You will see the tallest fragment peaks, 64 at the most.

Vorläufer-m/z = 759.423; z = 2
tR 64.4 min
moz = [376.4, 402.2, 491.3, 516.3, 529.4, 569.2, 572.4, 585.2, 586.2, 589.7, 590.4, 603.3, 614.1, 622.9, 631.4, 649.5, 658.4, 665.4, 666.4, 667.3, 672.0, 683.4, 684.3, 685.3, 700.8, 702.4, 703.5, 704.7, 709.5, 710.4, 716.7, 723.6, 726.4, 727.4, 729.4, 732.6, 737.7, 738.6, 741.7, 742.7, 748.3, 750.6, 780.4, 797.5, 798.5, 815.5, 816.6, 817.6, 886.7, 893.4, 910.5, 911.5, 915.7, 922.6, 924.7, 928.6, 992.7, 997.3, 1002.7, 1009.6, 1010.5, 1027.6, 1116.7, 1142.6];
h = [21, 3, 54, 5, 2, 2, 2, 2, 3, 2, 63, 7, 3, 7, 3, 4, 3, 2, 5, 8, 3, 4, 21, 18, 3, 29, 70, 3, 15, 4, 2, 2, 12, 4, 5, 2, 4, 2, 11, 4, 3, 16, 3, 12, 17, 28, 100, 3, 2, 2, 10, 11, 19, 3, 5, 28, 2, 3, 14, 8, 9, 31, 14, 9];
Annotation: 816.6 -> y5, 703.5 -> y4, 590.4 -> y3, 491.3 -> y2, 1027.6 -> b10, 702.4 -> b7, 928.6 -> b9, 815.5 -> b8, 684.3 -> b7-H2O, 376.4 -> y1, 915.7 -> y6, 798.5 -> b8-NH3, 750.6 -> precursor-H2O²⁺, 1002.7 -> y7, 1116.7 -> y8, 797.5 -> b8-H2O, 911.5 -> b9-NH3, 910.5 -> b9-H2O, 1142.6 -> b11, 1010.5 -> b10-NH3, 1009.6 -> b10-H2O, 603.3 -> b6, 622.9 -> y9²⁺, 516.3 -> b5, 658.4 -> y10²⁺, 817.6 -> y5+i, 704.7 -> y4+i, 402.2 -> b4, 586.2 -> b6-NH3, 572.4 -> y3-H2O, 585.2 -> b6-H2O
Putative IDs:
* DSAQNSVIIVDK[TMT6plex] | near certain
Modifications: a TMT 6/10/11-plex tag on K12; Elemental formula: C62[13C]4H113N16[15N]O23; Calculated mass: 1516.8300 Da; Intensity explained: 81%; Cleavages seen: 10 of 11; Protein match: Transferrin receptor protein 1 (TFRC, P02786); Position in protein: 194-205; Neutral mass: 1516.831 Da; Residues the ladder does not order: D1-S2

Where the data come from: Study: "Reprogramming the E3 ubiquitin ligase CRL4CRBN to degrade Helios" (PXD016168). Origin (species): Homo sapiens. Experimental condition: run type: fraction series; strain: Jurkat; material: cells; health: T-cell acute lymphoblastic leukemia cell line; time: 4 hours; tmt channels: vehicle (DMSO) x3, ALV1 1 µM, ALV2 1 µM; fraction: 24. The protease used was trypsin. Acquired on Orbitrap Fusion Lumos with CID. Low-resolution MS/MS; allow 0.5 m/z on fragment masses.